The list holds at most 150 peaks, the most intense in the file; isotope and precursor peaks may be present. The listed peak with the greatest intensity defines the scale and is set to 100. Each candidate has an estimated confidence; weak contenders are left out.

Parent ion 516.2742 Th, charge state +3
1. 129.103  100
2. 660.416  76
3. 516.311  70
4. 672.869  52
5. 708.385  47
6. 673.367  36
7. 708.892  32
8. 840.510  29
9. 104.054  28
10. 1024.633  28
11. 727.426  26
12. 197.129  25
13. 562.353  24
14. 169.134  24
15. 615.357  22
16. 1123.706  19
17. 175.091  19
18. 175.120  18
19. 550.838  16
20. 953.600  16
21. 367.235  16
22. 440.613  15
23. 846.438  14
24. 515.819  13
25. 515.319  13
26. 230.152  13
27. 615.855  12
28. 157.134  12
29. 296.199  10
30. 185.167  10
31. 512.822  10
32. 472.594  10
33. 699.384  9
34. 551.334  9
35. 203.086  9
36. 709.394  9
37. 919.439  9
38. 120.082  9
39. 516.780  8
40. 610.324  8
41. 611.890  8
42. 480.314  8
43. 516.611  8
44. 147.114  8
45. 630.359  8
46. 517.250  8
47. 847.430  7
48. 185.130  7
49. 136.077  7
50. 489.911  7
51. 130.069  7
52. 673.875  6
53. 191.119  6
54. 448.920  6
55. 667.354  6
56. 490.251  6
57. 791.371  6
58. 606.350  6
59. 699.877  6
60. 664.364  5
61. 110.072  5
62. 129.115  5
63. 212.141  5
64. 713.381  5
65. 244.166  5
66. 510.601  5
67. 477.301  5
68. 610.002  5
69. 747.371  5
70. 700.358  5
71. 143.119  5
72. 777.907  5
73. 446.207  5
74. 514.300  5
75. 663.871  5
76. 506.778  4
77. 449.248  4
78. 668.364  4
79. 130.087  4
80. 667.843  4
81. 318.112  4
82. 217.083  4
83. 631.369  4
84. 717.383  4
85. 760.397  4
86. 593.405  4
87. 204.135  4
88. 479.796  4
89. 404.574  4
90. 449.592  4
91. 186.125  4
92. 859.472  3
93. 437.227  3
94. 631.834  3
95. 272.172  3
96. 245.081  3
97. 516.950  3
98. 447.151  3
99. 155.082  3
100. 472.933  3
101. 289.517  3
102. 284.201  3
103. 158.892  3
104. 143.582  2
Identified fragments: y1 (175.120) | y8++ (479.796) | y10++ (550.838) | y11++ (615.357) | y12++ (672.869) | y13++ (708.385) | y13+++ (472.594) | b2 (203.086) | b3 (318.112) | b4 (447.151) | y6-H2O (699.384) | y11-H2O++ (606.350) | y12-H2O++ (663.871) | y12-NH3++ (664.364) | y13-NH3++ (699.877) | a2 (175.091) | precursor-NH3+++ (510.601) | immonium M (104.054) | immonium R (129.115) | y11++ 13C (615.855) | y12++ 13C (673.367) | y12++ 13C2 (673.875) | y13++ 13C (708.892) | y13++ 13C2 (709.394)
Peptide candidates:
1. MADEAAKLTGLRDR, probability 90%
Mass error: +4.8 ppm
Bonds covered: 6 of 13
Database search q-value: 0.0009
Source protein: Cysteine desulfurase IscS (iscS, A0A8S0WNZ6)
Residues: 257-270
Neutral mass: 1545.801 Da
Order not fixed by the main ion series: K7-D13

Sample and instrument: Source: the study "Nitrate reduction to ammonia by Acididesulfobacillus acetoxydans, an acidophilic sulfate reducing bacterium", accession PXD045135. Organism of origin: Acididesulfobacillus acetoxydans. Conditions of this sample: strain: DSM 29876; material: cells; medium: anoxic basal medium with glycerol and yeast extract; time: mid-exponential phase; treatment: sulfate as electron acceptor (20 mM sulfate). The peptides result from digestion with trypsin. The fragmentation method was HCD, and the measurements were made on Orbitrap Exploris 480.